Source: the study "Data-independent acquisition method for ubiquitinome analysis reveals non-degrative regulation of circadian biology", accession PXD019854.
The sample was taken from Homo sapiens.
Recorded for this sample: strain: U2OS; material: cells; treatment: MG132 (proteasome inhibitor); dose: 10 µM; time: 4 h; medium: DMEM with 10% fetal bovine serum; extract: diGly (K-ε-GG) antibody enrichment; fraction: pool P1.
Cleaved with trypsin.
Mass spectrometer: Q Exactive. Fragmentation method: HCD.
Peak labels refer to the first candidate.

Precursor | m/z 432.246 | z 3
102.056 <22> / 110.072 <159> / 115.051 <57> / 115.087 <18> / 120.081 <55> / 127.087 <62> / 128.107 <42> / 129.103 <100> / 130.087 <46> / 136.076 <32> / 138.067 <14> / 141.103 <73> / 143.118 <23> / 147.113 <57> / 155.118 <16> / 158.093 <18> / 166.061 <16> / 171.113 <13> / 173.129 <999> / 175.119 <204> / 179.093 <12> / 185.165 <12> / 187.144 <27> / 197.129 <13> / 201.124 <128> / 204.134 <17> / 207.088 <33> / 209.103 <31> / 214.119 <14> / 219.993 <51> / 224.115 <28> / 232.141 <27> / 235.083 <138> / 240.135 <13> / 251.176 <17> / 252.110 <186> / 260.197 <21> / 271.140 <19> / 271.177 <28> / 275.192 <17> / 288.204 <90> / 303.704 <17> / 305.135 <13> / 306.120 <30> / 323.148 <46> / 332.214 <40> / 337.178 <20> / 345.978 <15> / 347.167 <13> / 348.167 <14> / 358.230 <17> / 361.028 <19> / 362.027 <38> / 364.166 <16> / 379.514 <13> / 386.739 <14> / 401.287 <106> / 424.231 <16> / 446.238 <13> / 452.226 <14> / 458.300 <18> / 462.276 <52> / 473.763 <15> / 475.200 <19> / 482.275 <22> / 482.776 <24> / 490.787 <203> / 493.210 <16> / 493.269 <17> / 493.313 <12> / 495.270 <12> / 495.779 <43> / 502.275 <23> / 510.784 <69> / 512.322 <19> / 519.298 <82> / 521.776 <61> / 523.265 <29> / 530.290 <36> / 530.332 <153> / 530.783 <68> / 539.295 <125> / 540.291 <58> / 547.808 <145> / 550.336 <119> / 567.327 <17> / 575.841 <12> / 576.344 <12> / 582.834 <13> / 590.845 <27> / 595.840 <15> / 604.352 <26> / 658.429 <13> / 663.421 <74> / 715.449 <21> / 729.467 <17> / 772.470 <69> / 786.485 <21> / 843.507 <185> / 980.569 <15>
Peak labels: y1 +R at 175.12, y2 +L at 288.20, y3 +I at 401.29, y4 +E at 530.33, y5 +K[+114.0429] at 772.47, y5^2+ at 386.74, y6 +A at 843.51, y7 +H at 980.57, y7^2+ at 490.79, y8^2+ +N at 547.81, y9^2+ +L at 604.35, b2 +SL at 201.12, b4 +NH at 452.23, b5 +A at 523.27, y1-NH3 at 158.09, y2-NH3 at 271.18, y4-H2O at 512.32, y7-NH3^2+ at 482.28, y8-NH3^2+ at 539.30, y9-NH3^2+ at 595.84, a2 at 173.13, a4 at 424.23, a5 at 495.27, int HA at 209.10, int NH-CO at 224.12, int NH at 252.11, int NHA at 323.15, imm(E) at 102.06, imm(H) at 110.07, y7-NH3^2+ iso1 at 482.78
Putative IDs: {"SLNHAK[+114.0429]EILR": "99%"}
Theoretical neutral mass: 1293.7153 Da | Explained intensity: 58% | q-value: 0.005 | Source protein: Centrosome-associated protein ALMS1 (ALMS1, Q8TCU4) | Precursor neutral mass: 1293.716 Da | Specificity: one end was not made by the enzyme | Order not fixed by the main ion series: none